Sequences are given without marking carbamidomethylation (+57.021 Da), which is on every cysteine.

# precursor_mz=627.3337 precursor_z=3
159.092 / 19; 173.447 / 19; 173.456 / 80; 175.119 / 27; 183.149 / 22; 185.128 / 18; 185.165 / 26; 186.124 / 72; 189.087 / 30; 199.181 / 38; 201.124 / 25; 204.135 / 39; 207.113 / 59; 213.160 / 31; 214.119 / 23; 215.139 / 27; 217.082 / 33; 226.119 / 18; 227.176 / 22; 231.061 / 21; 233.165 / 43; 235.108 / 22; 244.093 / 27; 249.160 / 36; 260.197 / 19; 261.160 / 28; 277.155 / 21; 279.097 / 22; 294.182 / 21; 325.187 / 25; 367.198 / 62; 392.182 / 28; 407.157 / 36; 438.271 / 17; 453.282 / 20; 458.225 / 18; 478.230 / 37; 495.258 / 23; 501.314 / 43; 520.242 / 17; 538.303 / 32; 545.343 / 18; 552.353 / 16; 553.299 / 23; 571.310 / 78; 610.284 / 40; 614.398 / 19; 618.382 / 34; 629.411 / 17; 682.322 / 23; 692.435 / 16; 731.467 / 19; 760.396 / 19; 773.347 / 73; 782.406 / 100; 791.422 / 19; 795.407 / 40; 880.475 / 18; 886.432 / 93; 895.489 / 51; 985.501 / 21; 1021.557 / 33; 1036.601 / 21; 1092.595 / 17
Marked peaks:
204.14: y2 +GK
367.20: y3 +Y
495.26: y4 +Q
610.28: y5 +D
773.35: y6 +Y
886.43: y7 +L
985.50: y8 +V
231.06: b2 +DD
458.23: b4 +VK
571.31: b5 +L
782.41: b7 +PN
895.49: b8 +I
186.12: y2-H2O
478.23: y4-NH3
553.30: b5-H2O
277.16: b5-H2O²⁺
325.19: internal-LPN
392.18: internal-LYD
407.16: internal-YDQ
438.27: internal-LPNI
453.28: internal-KLPN
520.24: internal-LYDQ
Peptide candidates: {"DDVKLPNIVLYDQYGK": "99%"}
Elemental formula: C86H134N20O27 | Mass error: +3.5 ppm | Explained intensity: 45% | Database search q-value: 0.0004 | Protein: Redoxin family protein (tlpA2, D5RAB5) | Position in protein: 29-44 | Order taken from the database: V3-K4, P6-N7, G15-K16

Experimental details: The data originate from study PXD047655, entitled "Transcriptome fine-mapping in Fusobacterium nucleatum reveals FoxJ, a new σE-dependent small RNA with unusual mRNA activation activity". The sample material stems from Fusobacterium nucleatum subsp. nucleatum ATCC 23726. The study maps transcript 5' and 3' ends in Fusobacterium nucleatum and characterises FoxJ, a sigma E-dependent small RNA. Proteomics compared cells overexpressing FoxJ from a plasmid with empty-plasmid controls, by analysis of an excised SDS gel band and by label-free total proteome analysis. Recorded for this sample: strain: ATCC 23726; material: cells; genome: NZ_CP028109.1. Digestion enzyme: trypsin. These are HCD spectra acquired on Orbitrap Fusion.